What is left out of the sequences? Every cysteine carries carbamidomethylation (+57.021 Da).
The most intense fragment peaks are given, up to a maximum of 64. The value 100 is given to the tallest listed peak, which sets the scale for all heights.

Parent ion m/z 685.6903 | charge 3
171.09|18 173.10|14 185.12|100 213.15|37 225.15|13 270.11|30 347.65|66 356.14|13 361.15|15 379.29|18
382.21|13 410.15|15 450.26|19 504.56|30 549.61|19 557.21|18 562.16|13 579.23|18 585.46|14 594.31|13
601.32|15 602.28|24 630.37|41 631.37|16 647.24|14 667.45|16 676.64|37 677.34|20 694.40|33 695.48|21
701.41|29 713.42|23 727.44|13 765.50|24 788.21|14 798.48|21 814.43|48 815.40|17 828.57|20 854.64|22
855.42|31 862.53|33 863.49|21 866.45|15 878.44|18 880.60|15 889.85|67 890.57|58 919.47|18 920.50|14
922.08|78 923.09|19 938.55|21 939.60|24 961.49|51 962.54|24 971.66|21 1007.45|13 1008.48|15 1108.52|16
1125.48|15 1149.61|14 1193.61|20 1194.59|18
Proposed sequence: IVAER[Label:13C(6)15N(4)]PGTNSTGPAPM[Oxidation]APPR[Label:13C(6)15N(4)] 99%
Mods: a heavy SILAC label on R5, oxidation on M16 and a heavy SILAC label on R20; Theoretical neutral mass: 2054.0482 Da; Precursor mass error: +0.4 ppm; Intensity explained: 36%; Species: Homo sapiens; Observed mass: 2054.049 Da
Fragment ions: y(1) at 185.12, b(2) at 213.15, y(6)²⁺ at 347.65, y(3) at 379.29, y(4) at 450.26, b(5) or y(5)-H2O at 579.23, b(6) at 676.64, y(6)-NH3 at 677.34, y(6) at 694.40, y(7) at 765.50, y(8) at 862.53, y(8) iso1 at 863.49, y(9) at 919.47, y(18)²⁺ at 922.08, y(19)²⁺ at 971.66, b(12) at 1193.61, b(12) iso1 at 1194.59

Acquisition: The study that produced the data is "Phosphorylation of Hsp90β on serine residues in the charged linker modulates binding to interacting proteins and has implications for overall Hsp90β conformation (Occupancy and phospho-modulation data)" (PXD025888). Sample organism: Homo sapiens. MS/MS acquired on Orbitrap Fusion. Fragment masses are of low resolution, good to about 0.5 m/z.